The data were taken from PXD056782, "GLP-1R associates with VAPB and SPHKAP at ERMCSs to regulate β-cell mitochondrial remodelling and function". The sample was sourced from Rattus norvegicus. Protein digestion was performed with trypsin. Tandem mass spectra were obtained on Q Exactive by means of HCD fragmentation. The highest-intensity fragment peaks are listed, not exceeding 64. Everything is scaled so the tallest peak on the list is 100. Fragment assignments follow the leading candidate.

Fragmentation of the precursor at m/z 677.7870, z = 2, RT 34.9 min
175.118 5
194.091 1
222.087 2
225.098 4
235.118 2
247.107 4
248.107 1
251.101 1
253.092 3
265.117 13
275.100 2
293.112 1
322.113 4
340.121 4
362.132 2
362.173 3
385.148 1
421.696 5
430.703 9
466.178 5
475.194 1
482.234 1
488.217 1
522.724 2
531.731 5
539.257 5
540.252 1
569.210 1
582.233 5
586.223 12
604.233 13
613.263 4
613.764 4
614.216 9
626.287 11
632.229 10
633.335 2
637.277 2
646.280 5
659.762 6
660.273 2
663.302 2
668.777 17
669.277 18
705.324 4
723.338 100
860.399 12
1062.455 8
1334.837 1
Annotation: {"175.12": "y(1) +R", "482.23": "y(4) +GSY", "539.26": "y(5) +G", "626.29": "y(6) +S", "723.34": "y(7) +P", "362.17": "y(7)^2", "860.40": "y(8) +H", "430.70": "y(8)^2", "488.22": "y(9)^2 +D", "1062.46": "y(10) +S", "531.73": "y(10)^2", "613.26": "y(11)^2 +Y", "293.11": "b(2) +EY", "632.23": "b(5) +SDH", "705.32": "y(7)-H2O", "421.70": "y(8)-H2O^2", "522.72": "y(10)-H2O^2", "275.10": "b(2)-H2O", "362.13": "b(3)-H2O", "614.22": "b(5)-H2O", "265.12": "a(2)", "604.23": "a(5)", "668.78": "precursor-H2O^2", "669.28": "precursor-NH3^2", "225.10": "int(DH-CO)", "235.12": "int(HP)", "251.10": "int(YS)", "253.09": "int(DH)", "322.11": "int(SDH-H2O)", "340.12": "int(SDH)", "613.76": "y(11)^2+i"}
Match: EYSDHPSGGSYR (confident, 99%)
Modified residues: none
Explained intensity: 84%
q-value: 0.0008